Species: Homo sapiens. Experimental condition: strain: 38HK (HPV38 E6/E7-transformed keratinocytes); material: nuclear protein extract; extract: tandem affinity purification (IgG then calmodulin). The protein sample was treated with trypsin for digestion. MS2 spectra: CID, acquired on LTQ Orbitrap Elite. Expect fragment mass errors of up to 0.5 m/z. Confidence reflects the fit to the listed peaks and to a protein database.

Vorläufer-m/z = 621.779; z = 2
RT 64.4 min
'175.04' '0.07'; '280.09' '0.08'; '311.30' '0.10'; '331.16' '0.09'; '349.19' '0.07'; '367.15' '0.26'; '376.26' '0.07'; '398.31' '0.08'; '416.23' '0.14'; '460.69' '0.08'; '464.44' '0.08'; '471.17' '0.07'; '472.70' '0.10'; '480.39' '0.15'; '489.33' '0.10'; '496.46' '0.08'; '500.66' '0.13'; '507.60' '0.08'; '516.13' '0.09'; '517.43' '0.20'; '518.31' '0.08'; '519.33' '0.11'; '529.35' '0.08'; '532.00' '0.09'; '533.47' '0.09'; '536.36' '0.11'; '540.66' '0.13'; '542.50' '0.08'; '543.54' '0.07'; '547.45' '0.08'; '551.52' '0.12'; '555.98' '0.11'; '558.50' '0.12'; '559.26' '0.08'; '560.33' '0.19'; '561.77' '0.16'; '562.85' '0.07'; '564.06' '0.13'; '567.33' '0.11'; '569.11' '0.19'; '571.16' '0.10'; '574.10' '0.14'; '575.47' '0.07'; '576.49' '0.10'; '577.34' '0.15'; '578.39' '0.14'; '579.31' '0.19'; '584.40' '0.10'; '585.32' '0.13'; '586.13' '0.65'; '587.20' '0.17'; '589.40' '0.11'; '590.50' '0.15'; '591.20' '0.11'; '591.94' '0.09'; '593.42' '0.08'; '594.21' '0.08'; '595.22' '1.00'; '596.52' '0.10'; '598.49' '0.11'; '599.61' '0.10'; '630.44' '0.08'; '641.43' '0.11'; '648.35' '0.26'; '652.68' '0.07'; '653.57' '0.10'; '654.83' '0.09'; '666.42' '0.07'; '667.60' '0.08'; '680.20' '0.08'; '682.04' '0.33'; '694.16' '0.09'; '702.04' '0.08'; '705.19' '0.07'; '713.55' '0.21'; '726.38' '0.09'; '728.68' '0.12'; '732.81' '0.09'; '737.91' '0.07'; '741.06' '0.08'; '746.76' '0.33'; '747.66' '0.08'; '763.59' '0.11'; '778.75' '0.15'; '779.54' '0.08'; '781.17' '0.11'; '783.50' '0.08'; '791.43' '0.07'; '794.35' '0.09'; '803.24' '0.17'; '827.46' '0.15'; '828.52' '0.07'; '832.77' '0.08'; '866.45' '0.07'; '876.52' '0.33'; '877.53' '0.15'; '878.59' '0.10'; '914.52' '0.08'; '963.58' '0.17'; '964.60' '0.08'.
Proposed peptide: GLSASTMDLSSSS
Est. probability: 99%
Mods: none
Elemental formula: C48H83N13O23S
Theoretical neutral mass: 1241.5445 Da
Matched intensity: 28%
Backbone bonds with an ion: 7 of 12
Precursor neutral mass: 1241.543 Da
Fragment matches: 595.22 y6, 876.52 b9, 648.35 b7, 367.15 y4, 517.43 b6, 963.58 b10, 827.46 y8, 877.53 b9 iso1, 480.39 y5, 416.23 b5, 311.30 b4-H2O, 726.38 y7, 518.31 b6 iso1, 630.44 b7-H2O, 914.52 y9, 280.09 y3, 398.31 b5-H2O, 964.60 b10 iso1, 349.19 y4-H2O, 828.52 y8 iso1